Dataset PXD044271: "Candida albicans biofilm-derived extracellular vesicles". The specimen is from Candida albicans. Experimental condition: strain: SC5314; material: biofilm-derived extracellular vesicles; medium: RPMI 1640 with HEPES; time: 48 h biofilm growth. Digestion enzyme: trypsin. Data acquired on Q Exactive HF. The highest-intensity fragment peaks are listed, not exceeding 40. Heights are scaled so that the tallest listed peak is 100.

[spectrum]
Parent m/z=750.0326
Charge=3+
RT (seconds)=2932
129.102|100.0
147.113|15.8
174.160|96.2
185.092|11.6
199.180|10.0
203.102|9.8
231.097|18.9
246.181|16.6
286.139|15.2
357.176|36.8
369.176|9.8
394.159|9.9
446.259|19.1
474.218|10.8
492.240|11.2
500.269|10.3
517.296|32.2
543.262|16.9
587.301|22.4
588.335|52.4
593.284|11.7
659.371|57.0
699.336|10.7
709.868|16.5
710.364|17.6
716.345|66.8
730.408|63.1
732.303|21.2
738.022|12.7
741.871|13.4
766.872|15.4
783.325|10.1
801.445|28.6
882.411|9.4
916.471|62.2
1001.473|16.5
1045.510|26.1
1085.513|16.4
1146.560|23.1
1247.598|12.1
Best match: DTKEIEPSTTTEDAAAAAAEVK - 99%
PTMs: none
Calculated mass: 2247.0754 Da
Error: +0.2 ppm
Bonds covered: 15 of 21
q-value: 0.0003
Protein: Uncharacterized protein (CAALFM_C602330WA, A0A1D8PPV6)
Residues: 31-52
Fragment annotation: 129.102: y1-H2O; 716.345: b6; 730.408: y8; 916.471: y10; 659.371: y7; 588.335: y6; 517.296: y5; 801.445: y9; 1045.510: y11; 1146.560: y12; 587.301: b5; 446.259: y4; 231.097: int. TE; 246.181: y2; 1001.473: b9; 147.113: y1; 766.872: y16(2+); 286.139: int. PST; 1247.598: y13; 593.284: b11-H2O(2+); 185.092: int. PS; 492.240: b9-H2O(2+); 474.218: b4; 500.269: y5-NH3; 203.102: int. TT; 882.411: b8-H2O